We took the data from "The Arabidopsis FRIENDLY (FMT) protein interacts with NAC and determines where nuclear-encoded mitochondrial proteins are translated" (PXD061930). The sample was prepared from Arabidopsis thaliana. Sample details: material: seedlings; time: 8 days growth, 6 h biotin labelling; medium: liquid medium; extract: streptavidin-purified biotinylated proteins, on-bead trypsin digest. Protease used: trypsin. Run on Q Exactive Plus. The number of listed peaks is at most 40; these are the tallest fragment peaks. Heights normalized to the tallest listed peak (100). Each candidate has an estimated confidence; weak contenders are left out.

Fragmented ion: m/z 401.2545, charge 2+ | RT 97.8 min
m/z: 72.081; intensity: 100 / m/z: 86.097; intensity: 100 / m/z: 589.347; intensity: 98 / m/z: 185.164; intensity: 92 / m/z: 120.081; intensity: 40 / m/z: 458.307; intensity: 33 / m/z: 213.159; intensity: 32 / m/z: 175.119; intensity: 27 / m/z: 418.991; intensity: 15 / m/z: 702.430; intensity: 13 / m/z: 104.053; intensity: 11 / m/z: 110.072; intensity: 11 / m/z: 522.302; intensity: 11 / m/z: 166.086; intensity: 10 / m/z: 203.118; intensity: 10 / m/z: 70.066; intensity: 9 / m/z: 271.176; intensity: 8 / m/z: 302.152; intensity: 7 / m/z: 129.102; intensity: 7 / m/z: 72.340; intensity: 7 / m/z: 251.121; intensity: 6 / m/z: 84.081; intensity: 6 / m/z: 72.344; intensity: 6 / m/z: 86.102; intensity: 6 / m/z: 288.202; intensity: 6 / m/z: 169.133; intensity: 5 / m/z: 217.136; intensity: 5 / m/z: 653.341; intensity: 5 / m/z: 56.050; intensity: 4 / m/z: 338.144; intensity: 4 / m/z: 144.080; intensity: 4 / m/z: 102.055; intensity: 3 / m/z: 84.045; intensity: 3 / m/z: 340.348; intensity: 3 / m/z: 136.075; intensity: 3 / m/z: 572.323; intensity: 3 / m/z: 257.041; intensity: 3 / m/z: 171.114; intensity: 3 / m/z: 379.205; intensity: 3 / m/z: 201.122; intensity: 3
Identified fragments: 72.081 is immonium V | 86.097 is immonium L/I | 104.053 is immonium M | 171.114 is internal GL | 175.119 is y1 | 185.164 is a2 | 213.159 is b2 | 271.176 is y2-NH3 | 288.202 is y2 | 302.152 is internal LMG | 458.307 is y4 | 572.323 is y5-NH3 | 589.347 is y5 | 702.430 is y6
Best hit: VLMGLLR (fairly high)
Modified residues: none
Formula: C36H68N10O8S
Monoisotopic mass: 800.4942 Da
Share of listed intensity explained: 73%
Backbone bonds with an ion: 5 of 6
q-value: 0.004
Stretches of unproven order: G4-L5